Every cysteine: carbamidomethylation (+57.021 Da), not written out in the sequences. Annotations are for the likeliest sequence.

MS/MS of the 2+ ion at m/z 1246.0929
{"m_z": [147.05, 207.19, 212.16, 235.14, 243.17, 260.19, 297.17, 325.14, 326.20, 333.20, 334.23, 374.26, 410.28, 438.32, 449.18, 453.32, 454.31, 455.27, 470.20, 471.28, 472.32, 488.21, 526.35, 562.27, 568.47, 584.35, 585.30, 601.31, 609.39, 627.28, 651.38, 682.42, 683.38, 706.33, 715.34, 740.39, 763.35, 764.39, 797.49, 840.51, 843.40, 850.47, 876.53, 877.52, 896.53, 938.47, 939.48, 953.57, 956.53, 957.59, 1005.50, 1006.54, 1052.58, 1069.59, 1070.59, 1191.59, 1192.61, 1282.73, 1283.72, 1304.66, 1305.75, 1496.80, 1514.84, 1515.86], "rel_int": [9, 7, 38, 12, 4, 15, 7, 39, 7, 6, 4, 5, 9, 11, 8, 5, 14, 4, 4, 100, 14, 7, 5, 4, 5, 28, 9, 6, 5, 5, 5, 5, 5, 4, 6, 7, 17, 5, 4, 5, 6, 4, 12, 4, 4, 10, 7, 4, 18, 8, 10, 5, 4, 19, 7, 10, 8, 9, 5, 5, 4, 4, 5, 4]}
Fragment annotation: 956.53: y17-18^2, 763.35: y7, 876.53: y8, 235.14: b2, 1005.50: y9, 1191.59: y10, 1282.73: b12-18, 147.05: y1, 449.18: b4, 1192.61: y10 isotope, 207.19: a2, 333.20: y2, 1006.54: y9 isotope, 1304.66: y11, 764.39: y7 isotope, 1514.84: y13, 1496.80: y13-18, 1515.86: y13 isotope, 1305.75: y11 isotope, 706.33: y6, 334.23: b3, 877.52: y8 isotope
Interpretation: AYVDIDANDPILWEIGGSNDWK
Est. probability: 0.99
Other possibilities: none found
Calculated mass: 2490.1703 Da
Precursor error: +0.4 ppm
Explained intensity: 27%
Bonds covered: 12 of 21
Protein: Uncharacterized protein (A0A913YJN9)
Residues: 451-472
Organism: Exaiptasia diaphana
Neutral mass: 2490.171 Da
Residues the ladder does not order: A1-Y2, I5-D9, P10-I11, G17-D20

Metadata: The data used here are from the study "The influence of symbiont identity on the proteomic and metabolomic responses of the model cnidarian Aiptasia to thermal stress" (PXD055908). Taxon: Exaiptasia diaphana. Proteolysis: trypsin. Precursors were fragmented using HCD; instrument: Orbitrap Fusion Lumos. Fragment m/z values are accurate only to about 0.5.